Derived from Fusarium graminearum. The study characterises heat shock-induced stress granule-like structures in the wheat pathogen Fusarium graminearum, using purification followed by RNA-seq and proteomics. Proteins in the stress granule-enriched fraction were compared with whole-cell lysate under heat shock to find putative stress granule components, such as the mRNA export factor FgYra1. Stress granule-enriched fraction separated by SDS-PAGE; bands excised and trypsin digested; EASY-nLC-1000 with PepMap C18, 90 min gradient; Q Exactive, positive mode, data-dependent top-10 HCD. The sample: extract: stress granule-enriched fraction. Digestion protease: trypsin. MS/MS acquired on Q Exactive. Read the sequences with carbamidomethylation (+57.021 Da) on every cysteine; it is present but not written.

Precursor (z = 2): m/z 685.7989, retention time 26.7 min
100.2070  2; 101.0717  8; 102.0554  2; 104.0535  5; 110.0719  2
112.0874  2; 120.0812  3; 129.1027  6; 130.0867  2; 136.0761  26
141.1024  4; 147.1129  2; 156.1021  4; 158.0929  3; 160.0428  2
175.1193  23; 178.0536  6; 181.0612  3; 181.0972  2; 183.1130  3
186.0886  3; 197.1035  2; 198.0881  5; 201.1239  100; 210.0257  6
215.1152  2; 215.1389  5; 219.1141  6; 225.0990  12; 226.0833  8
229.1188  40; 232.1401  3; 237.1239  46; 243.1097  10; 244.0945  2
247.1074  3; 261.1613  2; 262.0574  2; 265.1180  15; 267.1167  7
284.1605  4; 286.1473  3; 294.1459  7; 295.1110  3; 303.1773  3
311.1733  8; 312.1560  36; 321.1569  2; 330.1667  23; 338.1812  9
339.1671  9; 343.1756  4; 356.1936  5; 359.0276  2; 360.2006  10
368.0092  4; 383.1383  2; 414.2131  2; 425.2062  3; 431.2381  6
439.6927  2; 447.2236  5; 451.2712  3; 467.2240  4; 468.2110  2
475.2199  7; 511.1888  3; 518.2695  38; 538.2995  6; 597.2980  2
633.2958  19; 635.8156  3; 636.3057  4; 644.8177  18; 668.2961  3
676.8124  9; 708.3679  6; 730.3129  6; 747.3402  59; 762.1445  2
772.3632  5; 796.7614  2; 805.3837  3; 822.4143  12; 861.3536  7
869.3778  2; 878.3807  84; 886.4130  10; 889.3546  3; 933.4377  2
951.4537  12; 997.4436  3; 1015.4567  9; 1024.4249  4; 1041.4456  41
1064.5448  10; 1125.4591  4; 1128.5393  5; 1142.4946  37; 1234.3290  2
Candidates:
#1 DITYMNDSAGQR | very likely
Molecular formula: C55H87N17O22S | Error: -7.3 ppm | Intensity explained: 69% | Observed mass: 1369.583 Da
Ion assignments: 175.1193 is y(1)+, 303.1773 is y(2)+, 360.2006 is y(3)+, 431.2381 is y(4)+, 518.2695 is y(5)+, 633.2958 is y(6)+, 747.3402 is y(7)+, 878.3807 is y(8)+, 439.6927 is y(8)++, 1041.4456 is y(9)+, 1142.4946 is y(10)+, 229.1188 is b(2)+, 330.1667 is b(3)+, 158.0929 is y(1)-NH3+, 343.1756 is y(3)-NH3+, 414.2131 is y(4)-NH3+, 730.3129 is y(7)-NH3+, 861.3536 is y(8)-NH3+, 1024.4249 is y(9)-NH3+, 1125.4591 is y(10)-NH3+, 312.1560 is b(3)-H2O+, 475.2199 is b(4)-H2O+, 201.1239 is a(2)+, 186.0886 is internal GQ, 215.1389 is internal IT, 237.1239 is internal TY-CO, 247.1074 is internal TY-H2O, 265.1180 is internal TY, 267.1167 is internal YM-CO, 295.1110 is internal YM, 101.0717 is Imm-Q, 104.0535 is Imm-M, 112.0874 is Imm-R-NH3, 136.0761 is Imm-Y